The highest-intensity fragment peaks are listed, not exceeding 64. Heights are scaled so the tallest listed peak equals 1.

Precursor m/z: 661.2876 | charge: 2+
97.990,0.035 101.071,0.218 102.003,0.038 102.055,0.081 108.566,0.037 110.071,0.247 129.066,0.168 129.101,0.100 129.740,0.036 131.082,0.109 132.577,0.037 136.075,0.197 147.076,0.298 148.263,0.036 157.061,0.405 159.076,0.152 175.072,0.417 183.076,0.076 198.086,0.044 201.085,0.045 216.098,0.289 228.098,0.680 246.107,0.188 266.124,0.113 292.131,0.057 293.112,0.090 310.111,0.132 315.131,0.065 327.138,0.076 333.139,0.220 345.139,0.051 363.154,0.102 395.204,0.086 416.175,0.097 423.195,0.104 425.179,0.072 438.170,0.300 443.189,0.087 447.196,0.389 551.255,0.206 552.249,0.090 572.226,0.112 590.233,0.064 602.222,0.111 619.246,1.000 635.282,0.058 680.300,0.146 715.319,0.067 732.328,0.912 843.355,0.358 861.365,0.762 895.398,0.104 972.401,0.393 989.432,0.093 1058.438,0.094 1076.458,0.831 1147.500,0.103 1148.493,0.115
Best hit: SSASQEIGDHQY
Est. probability: 0.99
Modified residues: none | Elemental formula: C54H80N16O23 | Precursor mass error: +1.8 ppm | Explained intensity: 85% | Cleavages seen: 7 of 11
Peak identities:
619.246,y5
732.328,y6
1076.458,y9
861.365,y7
228.098,b3-18
175.072,b2
157.061,b2-18
972.401,y8-17
447.196,y3
843.355,y7-18
438.170,GDHQ internal
147.076,a2
216.098,SQ internal
110.071,Imm-H
333.139,b4
101.071,Imm-Q
136.075,Imm-Y
246.107,b3
159.076,SA internal
310.111,GDH internal
266.124,HQ internal
572.226,b6-18
602.222,y5-17
131.082,SA-28 internal
423.195,IGDH internal
1147.500,y10
416.175,ASQE internal
1058.438,y9-18
989.432,y8
293.112,y2-17
443.189,b5-18
102.055,Imm-E
315.131,b4-18
590.233,b6
345.139,SQE internal
198.086,SQ-18 internal

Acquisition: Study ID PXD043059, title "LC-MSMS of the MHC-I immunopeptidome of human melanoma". Species: Homo sapiens. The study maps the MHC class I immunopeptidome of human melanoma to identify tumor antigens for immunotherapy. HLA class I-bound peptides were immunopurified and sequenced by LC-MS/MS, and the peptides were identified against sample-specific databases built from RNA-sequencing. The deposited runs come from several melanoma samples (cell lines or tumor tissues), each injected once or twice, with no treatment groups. Sample conditions: extract: MHC class I immunoprecipitated peptides. The experiment did not involve protease digestion of the sample. Data acquired on orbitrap.